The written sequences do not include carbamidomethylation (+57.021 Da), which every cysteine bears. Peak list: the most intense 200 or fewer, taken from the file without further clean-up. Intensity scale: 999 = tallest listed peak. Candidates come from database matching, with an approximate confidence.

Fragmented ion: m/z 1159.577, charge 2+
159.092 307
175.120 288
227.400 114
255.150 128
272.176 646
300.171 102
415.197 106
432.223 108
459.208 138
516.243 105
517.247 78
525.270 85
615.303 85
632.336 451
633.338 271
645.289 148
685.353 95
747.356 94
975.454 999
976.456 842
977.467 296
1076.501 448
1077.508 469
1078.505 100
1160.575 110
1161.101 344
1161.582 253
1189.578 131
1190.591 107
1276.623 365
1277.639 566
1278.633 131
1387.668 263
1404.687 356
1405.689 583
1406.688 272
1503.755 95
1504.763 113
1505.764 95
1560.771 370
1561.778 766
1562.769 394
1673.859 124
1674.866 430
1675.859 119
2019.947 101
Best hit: WIDTELGVQSLTPMDSIQER
Reliability: 0.90
Not ruled out: none close
Matched intensity: 71%
Bond coverage: 15 of 19
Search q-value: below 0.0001
Observed mass: 2317.139 Da
Residues whose order the peaks leave open: W1-I2, P13-M14, S16-I17, Q18-E19
Ion assignments: 159.092 -> immonium W, 175.120 -> y(1), 272.176 -> a(2), 300.171 -> b(2), 415.197 -> b(3), 432.223 -> y(3), 459.208 -> IDTE internal, 516.243 -> b(4), 615.303 -> y(5)-NH3, 632.336 -> y(5), 633.338 -> y(5) isotope, 645.289 -> b(5), 747.356 -> y(6), 975.454 -> y(8), 976.456 -> y(8) isotope, 977.467 -> y(8) 2nd isotope, 1076.501 -> y(9), 1077.508 -> y(9) isotope, 1078.505 -> y(9) 2nd isotope, 1189.578 -> y(10), 1190.591 -> y(10) isotope, 1276.623 -> y(11), 1387.668 -> y(12)-NH3, 1404.687 -> y(12), 1405.689 -> y(12) isotope, 1406.688 -> y(12) 2nd isotope, 1503.755 -> y(13), 1504.763 -> y(13) isotope, 1505.764 -> y(13) 2nd isotope, 1560.771 -> y(14), 1673.859 -> y(15)

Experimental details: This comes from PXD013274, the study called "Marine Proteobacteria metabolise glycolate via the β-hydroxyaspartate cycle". This one is from Paracoccus denitrificans PD1222. Conditions of this sample: strain: PD1222; material: cells; time: mid-exponential phase; extract: SDS lysate, tryptic peptides (SP3). The sample was digested using trypsin. Data acquired on Q Exactive.